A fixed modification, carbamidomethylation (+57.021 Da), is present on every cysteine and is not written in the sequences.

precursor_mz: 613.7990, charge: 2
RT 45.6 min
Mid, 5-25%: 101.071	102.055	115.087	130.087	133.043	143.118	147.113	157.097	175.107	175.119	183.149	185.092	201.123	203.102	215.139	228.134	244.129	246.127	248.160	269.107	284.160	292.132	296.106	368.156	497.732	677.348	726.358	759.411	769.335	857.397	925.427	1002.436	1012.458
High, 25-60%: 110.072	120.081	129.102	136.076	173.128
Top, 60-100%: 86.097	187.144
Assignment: TIDGYGGSLDTK
Confidence: 90%
PTMs: none | Elemental formula: C52H83N13O21 | Mass error: +0.7 ppm | Matched intensity: 51% | Neutral mass: 1225.583 Da
Ion assignments: 86.097 -> imm(L/I), 129.102 -> y1-H2O, 130.087 -> y1-NH3, 136.076 -> imm(Y), 147.113 -> y1, 173.128 -> int. SL-CO, 187.144 -> a2, 201.123 -> int. SL, 215.139 -> b2, 248.160 -> y2, 497.732 -> y10-H2O^2+, 677.348 -> y7, 1012.458 -> y10

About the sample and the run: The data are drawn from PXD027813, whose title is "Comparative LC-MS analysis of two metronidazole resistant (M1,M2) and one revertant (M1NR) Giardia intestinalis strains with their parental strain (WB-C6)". Source organism: Giardia lamblia ATCC 50803. Proteomic comparison of two UV-mutagenesis-derived, in vitro selected metronidazole-resistant Giardia intestinalis lines (M1, M2) and a spontaneous sensitive revertant (M1NR) with their parental line WB-C6, to find changes underlying metronidazole resistance. Four replicates per line were grown without metronidazole; M1 was also grown with 20 µM metronidazole. Experimental condition: material: trophozoite cells; medium: TYI-S-33; strain: WB-C6; genotype: parental, metronidazole sensitive. Proteolysis: trypsin. Recorded with HCD fragmentation (instrument: Q Exactive Plus).